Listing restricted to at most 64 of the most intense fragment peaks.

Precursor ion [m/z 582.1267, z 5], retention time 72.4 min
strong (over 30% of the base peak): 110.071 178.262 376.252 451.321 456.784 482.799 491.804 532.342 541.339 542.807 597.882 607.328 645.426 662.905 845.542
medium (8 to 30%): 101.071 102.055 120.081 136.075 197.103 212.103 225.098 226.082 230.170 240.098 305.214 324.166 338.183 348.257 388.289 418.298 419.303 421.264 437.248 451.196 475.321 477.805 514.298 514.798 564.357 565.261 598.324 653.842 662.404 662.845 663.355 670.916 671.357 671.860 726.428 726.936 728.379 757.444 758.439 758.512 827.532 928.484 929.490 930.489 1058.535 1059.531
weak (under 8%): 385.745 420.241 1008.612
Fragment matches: 451.321 [y1], 385.745 [y3 2+], 421.264 [y4 2+], 456.784 [y5 2+], 514.298 [y6 2+], 542.807 [y7 2+], 607.328 [y8 2+], 671.357 [y9 2+], 728.379 [y10 2+], 376.252 [b1], 475.321 [b2], 532.342 [b3], 645.426 [b4], 758.512 [b5], 845.542 [b6], 491.804 [b7 2+], 541.339 [b8 2+], 597.882 [b9 2+], 662.404 [b10 2+], 726.428 [b11 2+], 598.324 [y8-H2O 2+], 662.845 [y9-NH3 2+], 827.532 [b6-H2O], 482.799 [b7-H2O 2+], 348.257 [a1], 197.103 [int SH-CO], 225.098 [int SH], 324.166 [int SHV], 338.183 [int ISH], 437.248 [int ISHV], 101.071 [imm Q], 102.055 [imm E], 110.071 [imm H], 136.075 [imm Y], 305.214 [intact tag], 671.860 [y9 2+ 13C], 726.936 [b11 2+ 13C]
Ranking:
#1 (+304.21)-AVGLISHVLEQNQEGDAAYRK(+304.21), 99%
Mods: a TMTpro tag on the N-terminus and a TMTpro tag on K21; Elemental formula: C115[13C]14H210N32[15N]4O39; Share of listed intensity explained: 74%; Bond coverage: 19 of 20; Species: Mus musculus

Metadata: Sampled organism(s): Mus musculus. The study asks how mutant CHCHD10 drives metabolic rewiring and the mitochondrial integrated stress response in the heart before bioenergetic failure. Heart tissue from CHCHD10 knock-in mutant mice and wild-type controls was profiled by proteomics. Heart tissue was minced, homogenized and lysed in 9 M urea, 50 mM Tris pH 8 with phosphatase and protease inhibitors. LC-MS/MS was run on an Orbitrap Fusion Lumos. Sample conditions: material: heart. The digest was prepared with trypsin. Fragment spectra were generated by HCD and measured on Orbitrap Fusion Lumos.